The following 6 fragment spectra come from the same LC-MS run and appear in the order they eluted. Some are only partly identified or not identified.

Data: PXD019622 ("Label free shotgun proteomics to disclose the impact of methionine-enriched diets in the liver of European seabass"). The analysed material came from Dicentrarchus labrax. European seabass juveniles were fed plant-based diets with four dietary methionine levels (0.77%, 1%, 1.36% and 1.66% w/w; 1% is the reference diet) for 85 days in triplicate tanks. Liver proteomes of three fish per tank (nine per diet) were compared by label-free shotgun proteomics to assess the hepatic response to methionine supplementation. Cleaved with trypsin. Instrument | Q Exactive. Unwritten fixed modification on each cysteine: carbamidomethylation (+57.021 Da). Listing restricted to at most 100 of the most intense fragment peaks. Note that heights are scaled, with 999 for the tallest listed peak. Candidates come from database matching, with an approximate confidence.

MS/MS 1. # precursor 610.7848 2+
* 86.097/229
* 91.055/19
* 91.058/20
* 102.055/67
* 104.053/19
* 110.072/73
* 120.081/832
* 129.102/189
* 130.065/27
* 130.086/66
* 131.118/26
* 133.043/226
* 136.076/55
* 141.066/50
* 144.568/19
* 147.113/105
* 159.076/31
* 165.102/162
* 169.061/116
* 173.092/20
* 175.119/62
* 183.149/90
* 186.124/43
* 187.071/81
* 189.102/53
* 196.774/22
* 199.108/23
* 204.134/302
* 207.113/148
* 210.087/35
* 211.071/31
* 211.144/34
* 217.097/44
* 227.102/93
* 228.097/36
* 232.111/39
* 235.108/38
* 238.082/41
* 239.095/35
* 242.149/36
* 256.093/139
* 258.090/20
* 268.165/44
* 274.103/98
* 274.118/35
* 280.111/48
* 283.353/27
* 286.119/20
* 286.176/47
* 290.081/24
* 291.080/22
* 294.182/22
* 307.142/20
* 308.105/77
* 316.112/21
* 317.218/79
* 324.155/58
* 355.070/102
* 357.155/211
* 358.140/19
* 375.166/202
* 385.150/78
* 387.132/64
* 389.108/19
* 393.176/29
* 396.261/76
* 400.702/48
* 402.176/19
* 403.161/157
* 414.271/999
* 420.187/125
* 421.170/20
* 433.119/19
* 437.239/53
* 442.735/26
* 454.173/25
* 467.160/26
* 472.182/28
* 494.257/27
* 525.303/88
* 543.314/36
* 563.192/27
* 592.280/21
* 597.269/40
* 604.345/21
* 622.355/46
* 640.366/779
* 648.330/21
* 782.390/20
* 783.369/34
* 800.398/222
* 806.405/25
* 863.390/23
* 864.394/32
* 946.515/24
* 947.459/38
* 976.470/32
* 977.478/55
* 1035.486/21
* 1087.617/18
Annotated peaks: Imm-L/I = 86.097 | a1 = 102.055 | Imm-F = 120.081 | y1-H2O = 129.102 | y1-NH3 = 130.086 | Imm-C(cam) = 133.043 | y1 = 147.113 | a2 = 159.076 | b2-H2O = 169.061 | int. PL-CO = 183.149 | y2-H2O = 186.124 | b2 = 187.071 | int. PE-CO = 199.108 | y2 = 204.134 | int. SF-CO = 207.113 | int. PL = 211.144 | int. SF-H2O = 217.097 | int. PE = 227.102 | int. SF = 235.108 | b3-H2O = 256.093 | int. CP = 258.090 | int. PLG = 268.165 | b3 = 274.103 | int. FC-CO = 280.111 | int. FC = 308.105 | y3 = 317.218 | int. PEP = 324.155 | int. CPE = 387.132 | a4 = 393.176 | y4-H2O = 396.261 | y7++ = 400.702 | b4-H2O = 403.161 | y4 = 414.271 | b4 = 421.170 | int. PEPL = 437.239 | int. PEPLG = 494.257 | y5-H2O = 525.303 | y5 = 543.314 | b5-H2O = 563.192 | y6-H2O = 622.355 | y6 = 640.366 | y7-H2O = 782.390 | y7-NH3 = 783.369 | y7 = 800.398 | y8 = 947.459
First choice: EGSFCPEPLGK
Probability correct: 99%
Elemental formula: C53H81N13O18S
Theoretical neutral mass: 1219.5543 Da
Matched intensity: 72%

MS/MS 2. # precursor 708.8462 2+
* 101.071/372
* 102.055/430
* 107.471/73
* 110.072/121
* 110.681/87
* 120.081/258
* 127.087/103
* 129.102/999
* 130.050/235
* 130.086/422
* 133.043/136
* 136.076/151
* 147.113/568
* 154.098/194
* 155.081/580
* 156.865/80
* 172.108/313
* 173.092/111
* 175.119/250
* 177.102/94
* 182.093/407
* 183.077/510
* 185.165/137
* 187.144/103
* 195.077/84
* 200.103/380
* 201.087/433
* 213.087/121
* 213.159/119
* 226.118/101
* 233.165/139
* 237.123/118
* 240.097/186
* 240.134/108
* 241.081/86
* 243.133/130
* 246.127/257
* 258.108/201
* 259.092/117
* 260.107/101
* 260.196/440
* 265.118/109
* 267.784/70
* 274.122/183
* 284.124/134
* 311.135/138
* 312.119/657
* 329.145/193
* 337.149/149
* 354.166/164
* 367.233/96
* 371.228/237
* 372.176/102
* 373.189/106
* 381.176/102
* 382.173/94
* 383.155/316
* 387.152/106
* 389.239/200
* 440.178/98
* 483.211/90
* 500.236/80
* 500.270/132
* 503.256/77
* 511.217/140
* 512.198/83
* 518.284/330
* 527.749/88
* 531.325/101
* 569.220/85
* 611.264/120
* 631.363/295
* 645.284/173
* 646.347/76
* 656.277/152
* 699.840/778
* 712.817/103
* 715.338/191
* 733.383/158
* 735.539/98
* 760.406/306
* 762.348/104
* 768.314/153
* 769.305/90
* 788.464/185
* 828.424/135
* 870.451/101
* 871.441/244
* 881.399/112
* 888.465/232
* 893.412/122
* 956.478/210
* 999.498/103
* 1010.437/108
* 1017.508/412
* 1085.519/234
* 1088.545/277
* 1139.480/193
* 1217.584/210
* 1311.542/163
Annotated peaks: a1 = 101.071 | Imm-E = 102.055 | y1-H2O = 129.102 | y1-NH3 = 130.086 | y1 = 147.113 | a2 = 172.108 | int. AE-CO = 173.092 | b2-H2O = 182.093 | b2-NH3 = 183.077 | b2 = 200.103 | int. AE = 201.087 | int. EQ-H2O = 240.097 | int. EE-H2O = 241.081 | int. EL = 243.133 | int. EQ = 258.108 | int. EE = 259.092 | y2 = 260.196 | b3-H2O = 311.135 | b3-NH3 = 312.119 | b3 = 329.145 | int. ELE-H2O = 354.166 | y3-H2O = 371.228 | int. ELE = 372.176 | b4-H2O = 382.173 | b4-NH3 = 383.155 | int. EQE = 387.152 | y3 = 389.239 | int. EQEL = 500.236 | y4-H2O = 500.270 | b5-H2O = 511.217 | b5-NH3 = 512.198 | y4 = 518.284 | y5 = 631.363 | p-H2O++ = 699.840 | y6 = 760.406 | b7-H2O = 768.314 | b7-NH3 = 769.305 | y7-H2O = 870.451 | y7-NH3 = 871.441 | b8-H2O = 881.399 | y7 = 888.465 | y8-H2O = 999.498 | b9-H2O = 1010.437 | y8 = 1017.508 | y9 = 1088.545 | b10-H2O = 1139.480 | y10 = 1217.584
First choice: QAEAEQELEELK
Probability correct: 99%
Elemental formula: C59H97N15O25
Theoretical neutral mass: 1415.6780 Da
Matched intensity: 63%

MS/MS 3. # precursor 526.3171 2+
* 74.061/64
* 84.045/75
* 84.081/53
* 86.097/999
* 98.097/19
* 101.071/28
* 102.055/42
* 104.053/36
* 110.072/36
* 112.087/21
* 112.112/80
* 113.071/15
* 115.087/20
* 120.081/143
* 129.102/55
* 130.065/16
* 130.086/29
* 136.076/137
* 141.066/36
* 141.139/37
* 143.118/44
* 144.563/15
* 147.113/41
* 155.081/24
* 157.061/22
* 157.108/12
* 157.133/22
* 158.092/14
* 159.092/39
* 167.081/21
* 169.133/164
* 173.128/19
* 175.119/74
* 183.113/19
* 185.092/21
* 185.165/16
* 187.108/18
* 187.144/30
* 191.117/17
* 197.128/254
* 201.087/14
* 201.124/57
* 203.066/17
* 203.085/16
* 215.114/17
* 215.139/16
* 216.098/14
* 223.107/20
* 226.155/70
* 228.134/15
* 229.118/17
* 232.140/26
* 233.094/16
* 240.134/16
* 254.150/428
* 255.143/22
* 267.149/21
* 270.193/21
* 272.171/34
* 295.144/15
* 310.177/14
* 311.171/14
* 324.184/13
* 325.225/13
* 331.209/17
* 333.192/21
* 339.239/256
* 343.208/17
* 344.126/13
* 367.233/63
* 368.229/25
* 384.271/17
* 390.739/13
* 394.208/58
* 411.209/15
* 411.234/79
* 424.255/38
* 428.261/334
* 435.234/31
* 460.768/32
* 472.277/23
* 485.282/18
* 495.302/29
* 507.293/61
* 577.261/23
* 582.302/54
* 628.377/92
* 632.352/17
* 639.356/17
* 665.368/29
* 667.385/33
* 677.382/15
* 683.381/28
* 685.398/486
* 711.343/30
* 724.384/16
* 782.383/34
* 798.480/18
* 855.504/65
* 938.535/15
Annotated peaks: Imm-Q-NH3 = 84.045 | Imm-K-NH3 = 84.081 | Imm-L/I = 86.097 | Imm-Q = 101.071 | a2 = 129.102 | y1-NH3 = 130.086 | y1 = 147.113 | a3 = 226.155 | b3 = 254.150 | a4 = 339.239 | b4 = 367.233 | int. GPQK = 411.234 | y6 = 685.398 | y7 = 798.480
First choice: GVPIQGPQKK
Probability correct: 70%
Competing matches: GVPIGQPQKK (5%); anything else (25%)

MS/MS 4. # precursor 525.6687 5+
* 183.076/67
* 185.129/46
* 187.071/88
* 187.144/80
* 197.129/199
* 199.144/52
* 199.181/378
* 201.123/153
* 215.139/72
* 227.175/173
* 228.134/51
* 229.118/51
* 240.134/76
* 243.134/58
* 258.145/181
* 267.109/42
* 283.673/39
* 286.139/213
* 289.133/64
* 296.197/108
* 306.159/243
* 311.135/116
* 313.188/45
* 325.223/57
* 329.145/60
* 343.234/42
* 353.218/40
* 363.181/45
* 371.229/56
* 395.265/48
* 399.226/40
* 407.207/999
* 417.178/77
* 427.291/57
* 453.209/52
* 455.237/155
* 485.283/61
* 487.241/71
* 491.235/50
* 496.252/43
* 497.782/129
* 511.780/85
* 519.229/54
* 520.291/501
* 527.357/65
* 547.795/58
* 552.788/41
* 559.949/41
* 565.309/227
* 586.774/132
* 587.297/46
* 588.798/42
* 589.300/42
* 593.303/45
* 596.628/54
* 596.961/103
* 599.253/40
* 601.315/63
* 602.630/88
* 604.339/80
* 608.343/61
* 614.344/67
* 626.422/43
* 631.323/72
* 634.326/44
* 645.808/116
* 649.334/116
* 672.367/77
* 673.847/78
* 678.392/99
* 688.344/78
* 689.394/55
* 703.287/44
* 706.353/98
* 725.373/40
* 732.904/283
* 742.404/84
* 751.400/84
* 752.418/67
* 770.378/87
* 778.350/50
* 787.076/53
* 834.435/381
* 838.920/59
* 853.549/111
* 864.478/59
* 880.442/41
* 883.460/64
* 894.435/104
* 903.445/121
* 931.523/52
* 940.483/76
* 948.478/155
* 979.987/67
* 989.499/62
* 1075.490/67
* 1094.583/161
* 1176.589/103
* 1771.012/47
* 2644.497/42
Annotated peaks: b2-H2O = 183.076 | y2-NH3 = 289.133 | y2 = 306.159 | b3-H2O = 311.135 | b3 = 329.145 | y3 = 407.207 | b8-H2O++ = 453.209 | b5-H2O = 519.229 | y4 = 520.291 | b14+++ = 559.949 | b15+++ = 602.630 | y5-H2O = 631.323 | y5 = 649.334 | y6-H2O = 688.344 | y6 = 706.353 | b15-H2O++ = 894.435 | b15++ = 903.445 | b17-NH3++ = 979.987
First choice: EAQAHKEELEQVREQLGEITMR
Probability correct: 90%
Elemental formula: C109H182N34O39S
Theoretical neutral mass: 2623.3024 Da
Matched intensity: 29%
Probably mixed in: ISGLIYEETRGVLK, charge 3, m/z 526.63; its peaks: b2 = 201.123 | b3 = 258.145 | b4 = 371.229 | y8 = 931.523 | y9 = 1094.583

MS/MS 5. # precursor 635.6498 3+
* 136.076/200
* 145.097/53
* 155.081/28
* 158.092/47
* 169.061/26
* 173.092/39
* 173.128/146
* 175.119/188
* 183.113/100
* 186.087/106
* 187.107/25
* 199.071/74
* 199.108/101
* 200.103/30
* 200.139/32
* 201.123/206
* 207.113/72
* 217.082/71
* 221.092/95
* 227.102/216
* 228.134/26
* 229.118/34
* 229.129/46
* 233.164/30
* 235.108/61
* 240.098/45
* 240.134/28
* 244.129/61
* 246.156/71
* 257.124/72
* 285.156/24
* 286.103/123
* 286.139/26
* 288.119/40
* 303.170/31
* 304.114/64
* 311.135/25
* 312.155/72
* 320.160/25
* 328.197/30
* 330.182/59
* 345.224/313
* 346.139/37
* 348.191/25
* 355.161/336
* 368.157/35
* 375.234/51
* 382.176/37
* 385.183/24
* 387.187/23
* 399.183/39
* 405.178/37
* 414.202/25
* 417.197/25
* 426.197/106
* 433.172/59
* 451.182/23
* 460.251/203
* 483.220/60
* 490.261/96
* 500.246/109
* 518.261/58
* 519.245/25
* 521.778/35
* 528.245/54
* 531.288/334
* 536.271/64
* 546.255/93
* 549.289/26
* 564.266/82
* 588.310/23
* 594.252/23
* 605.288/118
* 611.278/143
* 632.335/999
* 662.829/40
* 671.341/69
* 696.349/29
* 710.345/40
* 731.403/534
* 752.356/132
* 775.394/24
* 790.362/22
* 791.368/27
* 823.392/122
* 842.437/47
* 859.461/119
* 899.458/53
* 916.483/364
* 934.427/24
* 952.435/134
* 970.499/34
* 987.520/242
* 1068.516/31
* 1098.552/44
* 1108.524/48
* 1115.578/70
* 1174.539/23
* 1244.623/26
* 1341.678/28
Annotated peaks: int. TA-CO = 145.097 | int. TA-H2O = 155.081 | y1-NH3 = 158.092 | int. TA = 173.092 | a2 = 173.128 | y1 = 175.119 | b2-H2O = 183.113 | int. GQ = 186.087 | int. SE-H2O = 199.071 | int. PE-CO = 199.108 | int. QA = 200.103 | int. QV-CO = 200.139 | b2 = 201.123 | int. SF-CO = 207.113 | int. SE = 217.082 | int. PE = 227.102 | int. QV = 228.134 | y2-NH3 = 229.129 | int. SF = 235.108 | y2 = 246.156 | int. QAG = 257.124 | int. GQV = 285.156 | int. SES-H2O = 286.103 | int. ADV = 286.139 | int. TAD = 288.119 | int. SES = 304.114 | b3-H2O = 312.155 | y3-NH3 = 328.197 | y3 = 345.224 | int. PEQ = 355.161 | int. QAGQ = 385.183 | int. VTAD = 387.187 | b4-H2O = 399.183 | b4 = 417.197 | int. PEQA = 426.197 | int. SESF = 451.182 | y4 = 460.251 | int. PEQAG = 483.220 | y5 = 531.288 | a5 = 536.271 | b5-H2O = 546.255 | y11-H2O++ = 549.289 | b5 = 564.266 | int. PEQAGQ = 611.278 | y6 = 632.335 | y13-NH3++ = 662.829 | y13++ = 671.341 | y7 = 731.403 | b7 = 790.362 | y8-NH3 = 842.437 | y8 = 859.461 | y9-NH3 = 899.458 | y9 = 916.483 | y10-NH3 = 970.499 | y10 = 987.520 | y11-NH3 = 1098.552 | y11 = 1115.578 | b11 = 1174.539 | y12 = 1244.623 | y13 = 1341.678
First choice: LSESFPEQAGQVTADVAR
Probability correct: 99%
Elemental formula: C81H129N23O30
Theoretical neutral mass: 1903.9276 Da
Matched intensity: 76%

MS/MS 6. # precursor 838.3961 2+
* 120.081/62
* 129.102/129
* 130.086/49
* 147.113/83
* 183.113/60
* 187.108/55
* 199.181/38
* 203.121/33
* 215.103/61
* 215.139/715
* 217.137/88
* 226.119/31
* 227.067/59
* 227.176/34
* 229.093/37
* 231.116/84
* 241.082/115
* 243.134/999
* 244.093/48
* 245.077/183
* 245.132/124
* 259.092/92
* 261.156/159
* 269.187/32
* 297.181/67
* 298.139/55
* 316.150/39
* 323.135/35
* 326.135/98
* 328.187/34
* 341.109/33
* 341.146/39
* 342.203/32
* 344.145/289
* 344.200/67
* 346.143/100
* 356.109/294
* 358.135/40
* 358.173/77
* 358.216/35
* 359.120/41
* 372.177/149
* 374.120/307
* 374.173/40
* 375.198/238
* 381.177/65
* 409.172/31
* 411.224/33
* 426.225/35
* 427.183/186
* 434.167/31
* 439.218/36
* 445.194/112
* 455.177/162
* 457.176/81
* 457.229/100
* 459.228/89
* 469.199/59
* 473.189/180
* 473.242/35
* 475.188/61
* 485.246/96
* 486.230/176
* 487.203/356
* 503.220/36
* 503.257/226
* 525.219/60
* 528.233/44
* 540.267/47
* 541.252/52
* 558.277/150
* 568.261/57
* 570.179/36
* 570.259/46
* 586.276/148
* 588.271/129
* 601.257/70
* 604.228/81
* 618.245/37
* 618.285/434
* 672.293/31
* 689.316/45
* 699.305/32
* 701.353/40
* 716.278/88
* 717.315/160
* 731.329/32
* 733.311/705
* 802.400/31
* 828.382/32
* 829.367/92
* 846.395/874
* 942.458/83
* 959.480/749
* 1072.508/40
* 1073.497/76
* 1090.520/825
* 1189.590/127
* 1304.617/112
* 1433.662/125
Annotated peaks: y1-H2O = 129.102 | y1-NH3 = 130.086 | y1 = 147.113 | int. DV-CO = 187.108 | int. LL-CO = 199.181 | int. VM-CO = 203.121 | int. DV = 215.103 | a2 = 215.139 | int. ML-CO = 217.137 | int. ED-H2O = 227.067 | int. LL = 227.176 | int. NN = 229.093 | int. VM = 231.116 | int. EE-H2O = 241.082 | b2 = 243.134 | int. DQ = 244.093 | int. ED = 245.077 | int. ML = 245.132 | int. EE = 259.092 | y2 = 261.156 | int. EDV-H2O = 326.135 | int. LLD = 342.203 | int. EDV = 344.145 | int. VML = 344.200 | int. DVM = 346.143 | int. EED-H2O = 356.109 | int. DQN = 358.135 | y3-NH3 = 358.173 | int. MLL = 358.216 | int. DDQ = 359.120 | b3 = 372.177 | int. EED = 374.120 | y3 = 375.198 | int. LLDD = 457.229 | int. DVML = 459.228 | int. EEDV = 473.189 | int. MLLD = 473.242 | int. EDVM = 475.188 | y4-H2O = 485.246 | y4-NH3 = 486.230 | b4 = 487.203 | y4 = 503.257 | a5 = 558.277 | b5-H2O = 568.261 | b5 = 586.276 | y5-NH3 = 601.257 | y5 = 618.285 | a6 = 689.316 | b6-H2O = 699.305 | y6-NH3 = 716.278 | b6 = 717.315 | y6 = 733.311 | y7-H2O = 828.382 | y7-NH3 = 829.367 | y7 = 846.395 | y8-NH3 = 942.458 | y8 = 959.480 | y9-H2O = 1072.508 | y9-NH3 = 1073.497 | y9 = 1090.520 | y10 = 1189.590 | y11 = 1304.617 | y12 = 1433.662
First choice: IEEDVMLLDDQNNK
Probability correct: 99%
Elemental formula: C69H114N18O28S
Theoretical neutral mass: 1674.7771 Da
Matched intensity: 85%